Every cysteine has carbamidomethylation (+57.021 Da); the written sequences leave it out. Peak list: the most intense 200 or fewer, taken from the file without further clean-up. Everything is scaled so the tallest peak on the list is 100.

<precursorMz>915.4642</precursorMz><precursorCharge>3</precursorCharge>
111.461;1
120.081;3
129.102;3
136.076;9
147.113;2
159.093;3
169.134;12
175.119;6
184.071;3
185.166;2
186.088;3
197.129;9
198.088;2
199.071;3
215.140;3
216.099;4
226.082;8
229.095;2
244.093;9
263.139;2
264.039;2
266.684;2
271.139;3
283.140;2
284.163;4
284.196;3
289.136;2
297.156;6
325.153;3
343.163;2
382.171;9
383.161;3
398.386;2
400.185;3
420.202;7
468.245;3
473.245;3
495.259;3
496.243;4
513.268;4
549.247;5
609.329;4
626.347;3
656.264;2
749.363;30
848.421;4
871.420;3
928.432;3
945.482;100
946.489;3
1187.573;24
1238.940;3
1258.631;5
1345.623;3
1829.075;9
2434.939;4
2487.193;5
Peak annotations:
175.119,y1
420.202,y3
549.247,y4
749.363,y6
848.421,y7
945.482,y8
473.245,y8++
1187.573,y11
1258.631,y12
244.093,b2
343.163,b3
400.185,b4
513.268,b5
626.347,b6
289.136,y2-NH3
226.082,b2-H2O
325.153,b3-H2O
382.171,b4-H2O
383.161,b4-NH3
495.259,b5-H2O
496.243,b5-NH3
609.329,b6-NH3
216.099,a2
169.134,internal-PV-CO
186.088,internal-GQ
197.129,internal-PV
215.140,internal-TI
229.095,internal-NN
271.139,internal-NVG
283.140,internal-GQP
284.163,internal-PVS
284.196,internal-GLI
946.489,y8 isotope
Sequence: ENVGLIVMTITNNSAGGQPVSIENMR
Confidence in the match: 0.99
Theoretical neutral mass: 2743.3633 Da; Mass error: +2.7 ppm; Matched intensity: 79%; Cleavages seen: 13 of 25; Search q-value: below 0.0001; Neutral mass: 2743.371 Da; Order not shown by the fragments: E1-N2, V7-S14, G16-Q18, S21-I22, N24-M25

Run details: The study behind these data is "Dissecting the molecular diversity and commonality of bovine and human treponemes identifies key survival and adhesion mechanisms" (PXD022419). Sample conditions: material: cell pellet. The peptides result from digestion with trypsin. The instrument in this experiment was Q Exactive.